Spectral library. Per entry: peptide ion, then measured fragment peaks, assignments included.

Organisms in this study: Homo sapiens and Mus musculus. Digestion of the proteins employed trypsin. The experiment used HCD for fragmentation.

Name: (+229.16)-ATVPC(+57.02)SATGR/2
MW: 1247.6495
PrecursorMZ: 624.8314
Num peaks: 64
110.0707 6
158.0916 20 y1-NH3
173.1487 7
175.1180 73 y1
176.1589 6
188.1595 9
215.1134 10 y2-NH3
230.1690 100 cleaved tag
232.1397 9 y2
248.1793 13
258.0910 9 internal-PC(+57.02)
273.2111 28 a1
301.2062 41 b1
303.1499 7
316.1602 9 y3-NH3
319.1713 11
333.1870 6 y3
345.1217 10 internal-PC(+57.02)S
345.1950 9
372.2422 10
374.2591 10 a2
377.7166 7
389.2707 12
402.2538 54 b2
404.2234 6 y4
454.2423 8
457.2961 8
471.2661 8
473.3281 20 a3
483.3094 8 b3-H2O
491.2592 7 y5
501.3220 75 b3
524.2868 7
525.2847 25
543.3228 38
559.3267 6
571.3120 6
578.2811 10
587.2791 25
593.3270 6
602.8188 25
615.8234 22 p-H2O++
667.3938 7
688.3051 7
691.3638 10
731.3145 15 y7-NH3
748.3383 69 y7
758.4048 13 b5
778.3981 19
827.4292 6 b6-H2O
845.4366 13 b6
847.3958 20
916.4608 7
946.4763 9
948.4548 28 y9
1019.4861 32
1036.4495 10
1046.5146 6
1073.4972 10
1074.5139 16
1076.5234 12
1090.5276 58
1091.5298 97
1094.5372 73
Conf.: very strong, 99%

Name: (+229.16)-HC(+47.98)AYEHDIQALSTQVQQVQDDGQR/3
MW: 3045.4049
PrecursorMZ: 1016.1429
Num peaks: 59
110.0710 4 imm H
112.9515 3
112.9590 4
116.3755 3
121.3497 4
141.7211 4
163.6601 5
164.8089 4
174.3157 4
175.1181 18 y1
183.1122 6
192.6465 4
200.1383 5
230.1692 23 cleaved tag
253.0921 15 internal-HD
260.2937 5
269.1501 9
288.8211 6
356.1857 5
360.1993 65 y3
367.2287 54 b1
368.3176 7
376.2750 14
382.1322 9
410.2709 100
433.2989 11
436.2523 10
475.2267 26 y4
507.2880 59
518.2227 22 b2
545.2070 8
567.2303 48 b7++
589.2618 37 b3
590.2570 22 y5
609.7736 17
610.2844 11
623.7674 18 b8++
658.2831 6
678.8038 6 b9-H2O++
687.8025 48 b9++
714.8013 7 b10-NH3++
718.3151 18 y6
723.3208 27 b10++
724.3380 8
752.3276 7 b4
767.2278 7
817.3828 13 y7
828.4632 7
857.3829 7
928.4181 15 y8-NH3
945.4350 15 y8
1056.4729 15 y9-NH3
1073.4928 16 y9
1133.4481 15 b7
1172.5715 18 y10
1246.5265 9 b8
1488.7000 14 y13
1602.7681 6
1625.5449 7
Conf.: strong, 90%

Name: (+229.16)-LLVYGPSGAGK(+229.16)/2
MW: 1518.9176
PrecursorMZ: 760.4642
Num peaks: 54
110.0705 4
136.0757 3 imm Y
173.1488 2
175.1179 5
176.1597 4
178.2984 4
185.1642 3
186.1506 3
188.1592 5
210.0839 3
214.1014 3
230.1442 6
230.1697 100 cleaved tag
244.6607 3
248.1802 6
299.1953 3
315.2592 34 a1
343.2545 77 b1
376.2761 20 y1
428.3443 12 a2
430.8721 3
433.2980 24 y2
455.3575 4
456.3387 84 b2
477.3247 6
504.3370 7 y3
527.4139 10 a3
555.4085 60 b3
561.3577 17 y4
648.3892 5 y5
661.4269 3
690.4775 8 a4
718.4724 26 b4
736.3728 4
745.4438 39 y6
751.4583 4 p-H2O++
775.4933 15 b5
802.4652 62 y7
808.3986 3
832.0515 3
879.5248 3
959.5647 3
965.5283 44 y8
1064.5985 25 y9
1087.6475 3 b9
1110.0549 3
1177.6796 16 y10
1178.6708 18
1232.0192 3
1290.7532 6
1361.7998 14
1362.8035 23
1364.8098 15
1365.8102 17
Conf.: very strong, 99%

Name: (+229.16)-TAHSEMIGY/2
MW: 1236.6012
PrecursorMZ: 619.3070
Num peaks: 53
110.0710 4 imm H
136.0752 2 imm Y
171.1125 1 internal-IG
175.1181 1
182.0807 4 y1
193.0969 2
217.0813 3 internal-SE
217.1364 4 internal-MI-CO
230.1698 5 cleaved tag
239.1021 5 y2
245.1318 1 internal-MI
248.1803 5
256.1626 5
261.0900 1 internal-EM
270.1600 18
290.6732 1
295.2075 1
299.6789 6
304.6711 19 b4-H2O++
313.6763 22 b4++
330.1118 2 internal-SEM-H2O
331.2030 3
348.1222 3 internal-SEM
355.1951 8
363.1926 3
364.2002 15
369.1921 42 b5-H2O++
374.2593 1 a2
376.2756 3
377.7009 1
378.1975 100 b5++
396.7146 2
402.2544 12 b2
420.7161 2
428.1577 1
429.7201 6
434.7130 9 b6-H2O++
443.7177 21 b6++
463.3065 1
477.2570 1
486.2616 2
511.3174 4 a3
539.3134 13 b3
560.3577 1
598.3522 1 a4
608.3364 2 b4-H2O
626.3444 4 b4
727.3917 3 a5
737.3772 2 b5-H2O
755.3873 16 b5
810.4888 1
858.4290 2 a6
886.4265 6 b6
Conf.: very strong, 99%